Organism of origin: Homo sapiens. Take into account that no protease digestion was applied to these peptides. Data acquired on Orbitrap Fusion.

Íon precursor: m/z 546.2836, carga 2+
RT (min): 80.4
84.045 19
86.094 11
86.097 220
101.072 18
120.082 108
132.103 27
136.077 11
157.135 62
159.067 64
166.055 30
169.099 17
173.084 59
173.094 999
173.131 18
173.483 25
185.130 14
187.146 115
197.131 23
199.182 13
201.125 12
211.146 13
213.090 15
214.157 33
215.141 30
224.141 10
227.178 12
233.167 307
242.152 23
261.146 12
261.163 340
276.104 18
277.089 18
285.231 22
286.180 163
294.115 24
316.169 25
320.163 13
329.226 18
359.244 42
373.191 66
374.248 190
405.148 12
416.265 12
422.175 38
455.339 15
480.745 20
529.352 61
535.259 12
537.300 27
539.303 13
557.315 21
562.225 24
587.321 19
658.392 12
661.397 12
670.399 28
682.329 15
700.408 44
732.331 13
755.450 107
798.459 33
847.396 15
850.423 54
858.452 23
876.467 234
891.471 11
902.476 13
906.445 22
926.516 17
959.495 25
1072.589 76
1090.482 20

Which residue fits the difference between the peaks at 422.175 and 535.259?
The step is 113.084; leucine or isoleucine (L/I) has residue mass 113.084 and matches it.

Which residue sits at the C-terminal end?
Methionine, i.e. M.

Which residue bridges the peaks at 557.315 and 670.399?
The gap amounts to 113.084; the matching residue is leucine or isoleucine (L/I) at residue mass 113.084.

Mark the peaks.
- 166.06: y1
- 294.12: y2
- 422.18: y3
- 535.26: y4
- 682.33: y5
- 850.42: y7
- 242.15: b2
- 557.32: b5
- 670.40: b6
- 798.46: b7
- 926.52: b8
- 276.10: y2-18
- 277.09: y2-17
- 405.15: y3-17
- 224.14: b2-18
- 539.30: b5-18
- 101.07: a1
- 214.16: a2
- 84.05: imm. Q-17
- 86.10: imm. L/I
- 120.08: imm. F

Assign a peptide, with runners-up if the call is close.
QLPAFLQQM[Oxidation] (probable)

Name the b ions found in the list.
b2, b5, b6, b7 and b8.

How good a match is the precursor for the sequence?
The theoretical value, m/z 546.2813, yields a relative error of +4.1 ppm.